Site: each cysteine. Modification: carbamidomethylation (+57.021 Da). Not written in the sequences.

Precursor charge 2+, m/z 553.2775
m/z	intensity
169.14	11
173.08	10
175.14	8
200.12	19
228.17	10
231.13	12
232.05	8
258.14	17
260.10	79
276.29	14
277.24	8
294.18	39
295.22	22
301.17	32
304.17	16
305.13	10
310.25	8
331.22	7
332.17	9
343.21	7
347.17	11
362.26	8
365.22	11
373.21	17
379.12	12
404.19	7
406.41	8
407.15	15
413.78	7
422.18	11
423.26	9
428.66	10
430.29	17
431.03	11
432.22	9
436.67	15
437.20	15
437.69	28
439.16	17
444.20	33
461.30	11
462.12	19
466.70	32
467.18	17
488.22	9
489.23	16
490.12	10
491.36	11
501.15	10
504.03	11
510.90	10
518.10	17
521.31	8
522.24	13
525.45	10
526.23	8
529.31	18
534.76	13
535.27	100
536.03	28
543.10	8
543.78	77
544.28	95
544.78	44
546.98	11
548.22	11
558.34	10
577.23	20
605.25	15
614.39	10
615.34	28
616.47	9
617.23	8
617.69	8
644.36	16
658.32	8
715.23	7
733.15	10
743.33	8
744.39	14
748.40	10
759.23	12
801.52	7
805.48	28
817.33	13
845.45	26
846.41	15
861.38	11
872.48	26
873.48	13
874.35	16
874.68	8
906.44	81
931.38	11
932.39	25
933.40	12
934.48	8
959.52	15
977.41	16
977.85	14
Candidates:
- AKFDDVEPGK, probability 99%
Elemental formula: C49H76N12O17; Calculated mass: 1104.5451 Da; Precursor error: -4.2 ppm; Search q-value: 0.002; Taxon: Prymnesium parvum; Observed mass: 1104.540 Da; Residues the ladder does not order: A1-K2, P8-G9
Marked peaks: parent-H2O^2 at 544.28 | y8 at 906.44 | b4-H2O at 444.20 | y3 at 301.17 | b5 at 577.23 | b2 at 200.12 | y5 at 529.31 | y4 at 430.29 | y6 at 644.36 | b9 at 959.52 | b3 at 347.17 | b6-H2O at 658.32

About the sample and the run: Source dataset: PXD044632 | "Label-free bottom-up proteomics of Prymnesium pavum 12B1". The sample is from Prymnesium parvum. Conditions of this sample: strain: 12B1; material: lyophilized cell pellet; extract: tryptic peptides (urea/SDS lysate). The digestion used trypsin. Spectra from Orbitrap Fusion, fragmentation method CID. Low-resolution MS/MS; allow 0.5 m/z on fragment masses.